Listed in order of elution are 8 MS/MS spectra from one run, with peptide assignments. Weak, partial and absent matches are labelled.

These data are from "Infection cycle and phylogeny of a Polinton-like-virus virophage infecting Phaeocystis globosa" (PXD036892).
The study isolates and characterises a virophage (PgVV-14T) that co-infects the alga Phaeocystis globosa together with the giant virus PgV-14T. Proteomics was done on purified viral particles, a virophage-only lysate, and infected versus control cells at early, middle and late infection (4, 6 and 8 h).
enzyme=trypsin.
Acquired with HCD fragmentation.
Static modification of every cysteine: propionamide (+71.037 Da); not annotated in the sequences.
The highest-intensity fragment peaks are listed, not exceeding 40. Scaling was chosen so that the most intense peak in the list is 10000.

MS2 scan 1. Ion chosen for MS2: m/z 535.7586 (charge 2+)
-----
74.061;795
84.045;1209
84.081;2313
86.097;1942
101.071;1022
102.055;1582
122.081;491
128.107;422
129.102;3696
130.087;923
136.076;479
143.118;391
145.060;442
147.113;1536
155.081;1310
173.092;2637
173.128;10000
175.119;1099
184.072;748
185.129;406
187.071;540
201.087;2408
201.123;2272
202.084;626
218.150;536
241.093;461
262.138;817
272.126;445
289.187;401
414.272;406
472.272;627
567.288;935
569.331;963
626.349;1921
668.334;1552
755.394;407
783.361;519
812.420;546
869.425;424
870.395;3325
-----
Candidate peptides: {"GGSGGEGPPLDK": "near certain, 99%"}
Modified residues: none
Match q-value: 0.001
From protein: Uncharacterized protein (PANT1444_LOCUS16418, A0A7S0F565)
Position in protein: 49-60
Neutral mass: 1069.503 Da
Residues the ladder does not order: G1-S3, P9-L10
Ion assignments: 129.102 [y1-H2O], 84.081 [imm. K-NH3], 86.097 [imm. L/I], 626.349 [y6], 102.055 [imm. E], 147.113 [y1], 84.045 [imm. E-H2O], 569.331 [y5], 130.087 [y1-NH3], 262.138 [y2], 184.072 [b3-H2O], 472.272 [y4], 202.084 [b3], 812.420 [y8], 241.093 [b4-H2O], 869.425 [y9], 755.394 [y7]

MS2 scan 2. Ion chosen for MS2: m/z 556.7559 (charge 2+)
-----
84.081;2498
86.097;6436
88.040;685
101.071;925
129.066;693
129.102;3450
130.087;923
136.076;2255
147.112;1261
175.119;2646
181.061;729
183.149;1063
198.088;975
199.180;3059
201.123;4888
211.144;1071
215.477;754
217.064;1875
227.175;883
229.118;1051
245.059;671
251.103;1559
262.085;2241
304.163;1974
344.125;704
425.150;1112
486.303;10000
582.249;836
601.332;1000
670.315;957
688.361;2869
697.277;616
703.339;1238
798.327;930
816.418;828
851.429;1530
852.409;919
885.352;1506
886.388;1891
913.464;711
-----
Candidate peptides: {"M[Oxidation]NYSDPITR": "near certain, 99%"}
Modified residues: oxidation on M1
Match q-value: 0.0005
From protein: PCI domain-containing protein (PANT1444_LOCUS16650, A0A7S0HRL9)
Position in protein: 105-113
Neutral mass: 1111.497 Da
Residues the ladder does not order: M1-N2, P6-T8
Ion assignments: 486.303 [y4], 86.097 [imm. L/I], 688.361 [y6], 175.119 [y1], 136.076 [imm. Y], 262.085 [b2], 251.103 [internal YS], 851.429 [y7], 425.150 [b3], 211.144 [internal PI], 183.149 [internal PI-CO], 601.332 [y5], 198.088 [b2-CH4SO], 88.040 [imm. D], 245.059 [b2-NH3]

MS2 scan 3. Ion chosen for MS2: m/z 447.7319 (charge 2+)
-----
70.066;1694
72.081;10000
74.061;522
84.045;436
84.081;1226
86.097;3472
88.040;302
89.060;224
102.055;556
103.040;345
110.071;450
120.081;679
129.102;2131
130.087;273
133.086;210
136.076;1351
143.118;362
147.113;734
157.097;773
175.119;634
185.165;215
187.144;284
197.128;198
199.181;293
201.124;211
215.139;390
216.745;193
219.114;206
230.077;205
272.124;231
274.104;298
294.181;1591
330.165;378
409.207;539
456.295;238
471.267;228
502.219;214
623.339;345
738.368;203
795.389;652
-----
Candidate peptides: {"VGDTIDFK": "toss-up, 50%", "VGDTLDFK": "toss-up, 50%"}
The sequence fits with Ile and with Leu.
Neutral mass: 893.449 Da
Ion assignments under the best match: 72.081 [imm. V], 86.097 [imm. L/I], 129.102 [a2], 294.181 [y2], 84.081 [imm. K-NH3], 157.097 [b2], 147.113 [y1], 120.081 [imm. F], 795.389 [y7], 409.207 [y3], 74.061 [imm. T], 215.139 [internal TI], 330.165 [internal DTI], 623.339 [y5], 88.040 [imm. D], 274.104 [internal GDT], 187.144 [internal TI-CO], 130.087 [y1-NH3], 272.124 [b3], 738.368 [y6], 197.128 [internal TI-H2O]

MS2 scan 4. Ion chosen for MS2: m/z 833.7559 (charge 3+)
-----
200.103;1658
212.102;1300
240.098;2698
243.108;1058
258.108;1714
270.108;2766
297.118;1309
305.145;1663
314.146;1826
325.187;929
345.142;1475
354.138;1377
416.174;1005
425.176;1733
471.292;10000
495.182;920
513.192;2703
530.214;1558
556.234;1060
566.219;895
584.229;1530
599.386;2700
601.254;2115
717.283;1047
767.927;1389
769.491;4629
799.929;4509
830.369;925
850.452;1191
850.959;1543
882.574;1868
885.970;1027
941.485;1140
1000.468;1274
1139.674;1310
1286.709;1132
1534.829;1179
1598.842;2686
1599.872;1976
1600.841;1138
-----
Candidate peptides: {"ASEQNAQATPSQM[Oxidation]EQLGLLPNKK": "near certain, 99%"}
Modified residues: oxidation on M13
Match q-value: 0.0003
From protein: monogalactosyldiacylglycerol synthase (PANT1444_LOCUS1247, A0A7S0HC90)
Position in protein: 81-103
Neutral mass: 2498.246 Da
Residues the ladder does not order: A1-Q4, P10-Q12, E14-Q15, G17-L18, L19-K23
Ion assignments: 769.491 [y7], 799.929 [y14^2], 270.108 [b3-H2O], 513.192 [b5-NH3], 599.386 [y5], 240.098 [internal EQ-H2O], 1598.842 [y14], 601.254 [b6], 882.574 [y8], 314.146 [internal QNA], 258.108 [internal EQ], 200.103 [internal AQ], 530.214 [b5], 850.959 [y15^2+i], 584.229 [b6-NH3], 345.142 [internal SEQ], 767.927 [y14-CH4SO^2], 1139.674 [y10], 212.102 [internal PN], 850.452 [y15^2], 941.485 [y17-NH3^2], 1286.709 [y11], 243.108 [internal QN], 717.283 [internal PSQM[Oxidation]EQ], 885.970 [y16^2], 416.174 [b4], 325.187 [internal LPN]

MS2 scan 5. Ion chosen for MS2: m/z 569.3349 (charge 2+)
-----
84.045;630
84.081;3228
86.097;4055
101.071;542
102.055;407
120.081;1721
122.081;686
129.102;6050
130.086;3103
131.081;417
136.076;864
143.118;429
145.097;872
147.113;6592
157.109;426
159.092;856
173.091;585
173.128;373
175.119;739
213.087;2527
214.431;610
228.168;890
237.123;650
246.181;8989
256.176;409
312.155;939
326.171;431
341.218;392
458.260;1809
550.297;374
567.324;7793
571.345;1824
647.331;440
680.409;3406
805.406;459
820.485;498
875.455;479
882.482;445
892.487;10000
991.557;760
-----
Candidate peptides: {"RVPVDLPDVK": "near certain, 99%"}
Modified residues: none
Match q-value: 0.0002
From protein: AAA+ ATPase domain-containing protein (PANT1444_LOCUS16440, A0A7S0HTR0)
Position in protein: 62-71
Neutral mass: 1136.655 Da
Residues the ladder does not order: R1-V2, P3-D5, P7-D8
Ion assignments: 892.487 [b8], 246.181 [y2], 567.324 [b5], 147.113 [y1], 129.102 [y1-H2O], 86.097 [imm. L/I], 680.409 [b6], 84.081 [imm. K-NH3], 130.086 [y1-NH3], 213.087 [internal PD], 571.345 [y5], 458.260 [y4], 312.155 [internal PVD], 228.168 [y2-H2O], 991.557 [b9], 875.455 [b8-NH3], 326.171 [internal DLP], 256.176 [b2], 550.297 [b5-NH3]

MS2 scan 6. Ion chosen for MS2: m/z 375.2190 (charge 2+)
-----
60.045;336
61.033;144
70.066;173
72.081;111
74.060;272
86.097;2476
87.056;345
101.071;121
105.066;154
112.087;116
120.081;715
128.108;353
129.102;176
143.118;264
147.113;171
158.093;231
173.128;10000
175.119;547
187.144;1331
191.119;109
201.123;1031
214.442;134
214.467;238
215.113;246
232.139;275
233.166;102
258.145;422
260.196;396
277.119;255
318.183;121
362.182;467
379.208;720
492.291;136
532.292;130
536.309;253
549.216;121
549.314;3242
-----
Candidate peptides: {"SIGLFGR": "near certain, 99%"}
Modified residues: none
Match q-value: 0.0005
Neutral mass: 748.423 Da
Residues the ladder does not order: S1-I2
Ion assignments: 173.128 [a2], 549.314 [y5], 86.097 [imm. L/I], 201.123 [b2], 379.208 [y3], 120.081 [imm. F], 175.119 [y1], 362.182 [y3-NH3], 258.145 [b3], 60.045 [a1], 232.139 [y2], 215.113 [y2-NH3], 158.093 [y1-NH3], 492.291 [y4], 532.292 [y5-NH3], 318.183 [internal GLF], 112.087 [imm. R-NH3]

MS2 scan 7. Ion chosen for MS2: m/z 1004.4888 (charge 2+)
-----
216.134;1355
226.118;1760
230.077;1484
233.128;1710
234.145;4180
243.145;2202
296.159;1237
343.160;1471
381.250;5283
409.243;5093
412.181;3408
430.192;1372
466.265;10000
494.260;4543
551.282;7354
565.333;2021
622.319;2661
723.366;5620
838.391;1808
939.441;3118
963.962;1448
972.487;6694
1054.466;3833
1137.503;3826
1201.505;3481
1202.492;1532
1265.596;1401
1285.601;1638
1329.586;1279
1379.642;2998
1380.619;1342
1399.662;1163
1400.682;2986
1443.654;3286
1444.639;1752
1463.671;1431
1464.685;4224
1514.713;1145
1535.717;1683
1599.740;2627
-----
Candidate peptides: {"[Gln->pyro-Glu]-QLSIGVNKMDTDTAGPYSK": "very likely, 90%"}
Modified residues: cyclisation to pyroglutamate on the N-terminus
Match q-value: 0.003
From protein: Tr-type G domain-containing protein (PANT1444_LOCUS10410, A0A7S0ELL7)
Position in protein: 155-173
Neutral mass: 2006.963 Da
Residues the ladder does not order: Q1-M9, P16-Y17, S18-K19
Ion assignments: 551.282 [y5], 723.366 [y7], 494.260 [y4], 234.145 [y2], 1054.466 [y10], 939.441 [y9], 622.319 [y6], 838.391 [y8], 226.118 [internal AGP], 1285.601 [b12], 216.134 [y2-H2O], 1514.713 [b15]

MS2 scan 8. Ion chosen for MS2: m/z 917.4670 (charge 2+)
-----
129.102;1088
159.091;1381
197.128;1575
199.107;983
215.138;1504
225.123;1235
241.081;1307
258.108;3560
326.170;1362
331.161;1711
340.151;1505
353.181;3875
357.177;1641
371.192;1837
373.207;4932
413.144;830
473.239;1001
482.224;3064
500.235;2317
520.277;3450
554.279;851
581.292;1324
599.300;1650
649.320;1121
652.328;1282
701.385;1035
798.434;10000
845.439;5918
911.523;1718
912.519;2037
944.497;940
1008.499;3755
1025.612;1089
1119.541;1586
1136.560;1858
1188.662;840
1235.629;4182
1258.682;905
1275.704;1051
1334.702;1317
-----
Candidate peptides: {"ELQEVVQYPVEFPEK": "near certain, 99%"}
Modified residues: none
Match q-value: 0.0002
Neutral mass: 1832.919 Da
Residues the ladder does not order: E1-Q3, P9-V10, P13-K15
Ion assignments: 845.439 [y7], 373.207 [y3], 1235.629 [y10], 353.181 [b3-H2O], 1008.499 [y8], 258.108 [internal QE], 520.277 [y4], 482.224 [b4-H2O], 500.235 [b4], 1136.560 [y9], 371.192 [b3], 599.300 [b5], 357.177 [internal QEV], 1119.541 [y9-NH3], 197.128 [internal PV], 215.138 [a2], 326.170 [internal PVE], 581.292 [b5-H2O], 1334.702 [y11], 225.123 [b2-H2O], 649.320 [y5], 129.102 [y1-H2O], 473.239 [internal PVEF]